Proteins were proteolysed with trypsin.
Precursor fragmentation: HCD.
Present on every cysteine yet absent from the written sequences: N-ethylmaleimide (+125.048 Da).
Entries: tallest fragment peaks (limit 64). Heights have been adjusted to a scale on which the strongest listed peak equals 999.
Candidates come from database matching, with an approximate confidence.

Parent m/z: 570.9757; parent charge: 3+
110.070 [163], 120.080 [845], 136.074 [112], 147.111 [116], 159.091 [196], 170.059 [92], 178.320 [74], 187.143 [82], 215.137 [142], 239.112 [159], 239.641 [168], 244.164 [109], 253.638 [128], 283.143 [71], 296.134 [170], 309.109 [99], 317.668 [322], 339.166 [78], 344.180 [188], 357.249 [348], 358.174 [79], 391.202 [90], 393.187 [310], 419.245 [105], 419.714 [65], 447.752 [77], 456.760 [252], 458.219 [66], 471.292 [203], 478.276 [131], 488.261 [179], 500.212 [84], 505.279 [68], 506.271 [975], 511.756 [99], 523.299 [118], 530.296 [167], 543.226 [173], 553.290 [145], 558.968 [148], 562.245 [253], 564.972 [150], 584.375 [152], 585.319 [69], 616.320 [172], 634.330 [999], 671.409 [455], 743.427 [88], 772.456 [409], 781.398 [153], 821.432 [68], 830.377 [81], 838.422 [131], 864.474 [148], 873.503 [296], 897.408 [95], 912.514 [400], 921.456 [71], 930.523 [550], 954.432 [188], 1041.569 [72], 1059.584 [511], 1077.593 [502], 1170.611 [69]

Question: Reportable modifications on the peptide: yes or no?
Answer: No reportable modification.

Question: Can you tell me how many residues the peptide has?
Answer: The peptide has 16 residues.

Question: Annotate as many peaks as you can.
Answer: 147.11 y1, 357.25 y3, 471.29 y4, 584.38 y5, 671.41 y6, 772.46 y7, 873.50 y8, 930.52 y9, 1077.59 y10, 239.11 b2, 296.13 b3, 393.19 b4, 506.27 b5, 253.64 b5 2+, 634.33 b6, 317.67 b6 2+, 781.40 b7, 391.20 b7 2+, 838.42 b8, 419.71 b8 2+, 912.51 y9-H2O, 456.76 y9-H2O 2+, 1059.58 y10-H2O, 530.30 y10-H2O 2+, 488.26 b5-H2O, 616.32 b6-H2O, 921.46 b9-H2O, 511.76 b10-H2O 2+, 478.28 a5, 564.97 parent-H2O 3+, 110.07 H immonium, 120.08 F immonium

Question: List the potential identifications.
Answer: HTGPIQFGTTSLNPLK (high)

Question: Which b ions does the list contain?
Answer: b2, b3, b4, b5, b6, b7 and b8.

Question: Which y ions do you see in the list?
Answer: y1, y3, y4, y5, y6, y7, y8, y9 and y10.